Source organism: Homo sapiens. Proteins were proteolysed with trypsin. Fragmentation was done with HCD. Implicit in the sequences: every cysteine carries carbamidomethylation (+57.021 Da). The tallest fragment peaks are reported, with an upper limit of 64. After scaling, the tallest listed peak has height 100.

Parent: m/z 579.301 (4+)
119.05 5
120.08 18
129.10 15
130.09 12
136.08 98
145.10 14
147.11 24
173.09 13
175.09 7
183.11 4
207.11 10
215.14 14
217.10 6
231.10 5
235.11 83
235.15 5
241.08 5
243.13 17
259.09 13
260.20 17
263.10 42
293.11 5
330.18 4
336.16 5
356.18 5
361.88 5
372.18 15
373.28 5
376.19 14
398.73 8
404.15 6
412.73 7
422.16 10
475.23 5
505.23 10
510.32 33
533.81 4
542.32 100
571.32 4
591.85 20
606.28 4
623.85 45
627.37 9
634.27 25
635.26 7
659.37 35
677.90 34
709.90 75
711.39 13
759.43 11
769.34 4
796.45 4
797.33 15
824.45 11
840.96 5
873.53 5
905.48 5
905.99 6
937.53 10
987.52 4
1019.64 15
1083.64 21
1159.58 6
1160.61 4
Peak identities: 120.08 (Imm-F), 129.10 (y1-18), 130.09 (y1-17), 136.08 (Imm-Y), 145.10 (internal TA-28), 147.11 (y1), 173.09 (internal TA), 215.14 (internal IE-28), 231.10 (internal EE-28), 235.11 (a2), 241.08 (internal EE-18), 243.13 (internal IE), 259.09 (internal EE), 260.20 (y2), 263.10 (b2), 293.11 (internal EY), 336.16 (internal TAY), 361.88 (y9^3+), 372.18 (internal IEE), 373.28 (y3), 376.19 (b3), 404.15 (internal EEY-18), 422.16 (internal EEY), 505.23 (b4), 510.32 (y9-64^2+), 533.81 (y9-17^2+), 542.32 (y9^2+), 591.85 (y10-64^2+), 606.28 (a5), 623.85 (y10^2+), 627.37 (y11-64^2+), 634.27 (b5), 659.37 (y11^2+), 677.90 (y12-64^2+), 709.90 (y12^2+), 759.43 (y13^2+), 769.34 (a6), 797.33 (b6), 840.96 (y14^2+), 905.48 (y15^2+), 905.99 (y15^2+ isotope), 1019.64 (y9-64), 1083.64 (y9)
Sequences that fit:
1. DFIEEYVTAYPNRPM(ox)VLLK (almost certain)
Protein: Histone-lysine N-methyltransferase SETDB1 (SETDB1, Q15047); Position in protein: 331-349; Organism: Homo sapiens; Order not shown by the fragments: D1-F2, P11-V16